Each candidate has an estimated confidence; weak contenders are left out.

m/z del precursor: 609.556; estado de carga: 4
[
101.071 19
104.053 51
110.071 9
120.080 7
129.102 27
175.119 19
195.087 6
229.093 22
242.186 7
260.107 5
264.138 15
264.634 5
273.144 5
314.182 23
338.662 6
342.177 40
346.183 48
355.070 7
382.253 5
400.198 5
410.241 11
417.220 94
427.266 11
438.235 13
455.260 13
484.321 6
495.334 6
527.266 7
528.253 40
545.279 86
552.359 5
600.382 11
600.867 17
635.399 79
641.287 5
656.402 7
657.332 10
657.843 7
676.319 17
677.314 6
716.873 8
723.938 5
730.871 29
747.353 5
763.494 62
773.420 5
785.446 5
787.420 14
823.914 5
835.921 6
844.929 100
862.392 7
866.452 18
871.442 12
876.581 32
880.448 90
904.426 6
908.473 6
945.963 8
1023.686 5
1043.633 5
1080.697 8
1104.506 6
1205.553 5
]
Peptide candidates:
1. KLELTAEQERDFLDAMQAGNR [0.99]
Mods: none
Calculated monoisotopic mass: 2434.1911 Da
Explained intensity: 58%
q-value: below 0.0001
Protein's organism: Akkermansia muciniphila
Neutral mass: 2434.195 Da
Residues the ladder does not order: K1-L2, E3-L4, T5-A6, Q8-D11, G19-N20
Fragment annotation: 175.119 = y1 +R | 346.183 = y3 +GN | 417.220 = y4 +A | 545.279 = y5 +Q | 273.144 = y5^2+ | 676.319 = y6 +M | 338.662 = y6^2+ | 747.353 = y7 +A | 862.392 = y8 +D | 242.186 = b2 +KL | 484.321 = b4 +EL | 656.402 = b6 +TA | 785.446 = b7 +E | 657.332 = b11^2+ | 730.871 = b12^2+ +F | 787.420 = b13^2+ +L | 844.929 = b14^2+ +D | 880.448 = b15^2+ +A | 945.963 = b16^2+ +M | 400.198 = y4-17 | 528.253 = y5-17 | 264.634 = y5-17^2+ | 1104.506 = y10-18 | 835.921 = b14-18^2+ | 871.442 = b15-18^2+ | 260.107 = int(MQ) | 101.071 = Imm-Q | 104.053 = Imm-M | 120.080 = Imm-F

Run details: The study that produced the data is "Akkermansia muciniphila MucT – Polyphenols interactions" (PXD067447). Sample source (organism): Akkermansia muciniphila ATCC BAA-835. Conditions of this sample: strain: MucT (ATCC BAA-835); material: cells; medium: basal medium; treatment: vehicle control; time: 12 h. Digestion was done with trypsin. Measured on Orbitrap Exploris 480 (HCD).